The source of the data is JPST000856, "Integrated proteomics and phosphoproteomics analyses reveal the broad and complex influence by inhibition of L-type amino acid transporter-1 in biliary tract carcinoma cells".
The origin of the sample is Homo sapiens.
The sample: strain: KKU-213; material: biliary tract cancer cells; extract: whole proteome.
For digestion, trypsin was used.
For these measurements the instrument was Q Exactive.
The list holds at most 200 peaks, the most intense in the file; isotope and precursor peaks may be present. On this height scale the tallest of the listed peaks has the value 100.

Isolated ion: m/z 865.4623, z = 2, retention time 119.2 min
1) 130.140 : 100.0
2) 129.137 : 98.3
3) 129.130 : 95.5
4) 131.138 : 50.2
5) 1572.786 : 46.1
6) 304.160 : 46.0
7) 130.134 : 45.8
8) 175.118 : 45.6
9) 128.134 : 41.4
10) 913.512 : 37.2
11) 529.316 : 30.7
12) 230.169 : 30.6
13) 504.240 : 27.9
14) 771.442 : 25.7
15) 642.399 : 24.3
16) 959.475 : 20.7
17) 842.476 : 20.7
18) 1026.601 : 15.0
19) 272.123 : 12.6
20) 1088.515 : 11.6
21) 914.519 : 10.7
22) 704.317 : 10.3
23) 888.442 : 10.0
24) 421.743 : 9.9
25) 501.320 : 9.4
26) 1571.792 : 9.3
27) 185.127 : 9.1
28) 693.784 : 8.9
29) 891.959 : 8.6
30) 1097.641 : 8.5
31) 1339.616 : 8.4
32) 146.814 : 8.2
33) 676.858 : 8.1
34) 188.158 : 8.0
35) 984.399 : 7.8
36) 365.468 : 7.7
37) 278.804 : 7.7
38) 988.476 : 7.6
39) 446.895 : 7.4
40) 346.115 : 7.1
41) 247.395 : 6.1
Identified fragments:
128.134 → reporter
129.130 → reporter
129.137 → reporter
130.134 → reporter
130.140 → reporter
131.138 → reporter
175.118 → y1+
185.127 → internal-AI
230.169 → intact tag
272.123 → internal-EAA
304.160 → y2+
501.320 → a2+
504.240 → y4+
529.316 → b2+
642.399 → b3+
704.317 → y6+
771.442 → b4+
842.476 → b5+
888.442 → y8+
913.512 → b6+
914.519 → b6+ isotope
959.475 → y9+
1026.601 → b7+
1088.515 → y10+
1097.641 → b8+
Best hit: (+229.16)-AK(+100.02)LEAAIAEAEER
Confidence: 90%
Other candidates: nothing close
Error: +0.2 ppm; Protein: Keratin, type II cytoskeletal 7 (KRT7, P08729); Residues: 330-342; Organism: Homo sapiens; Precursor neutral mass: 1728.910 Da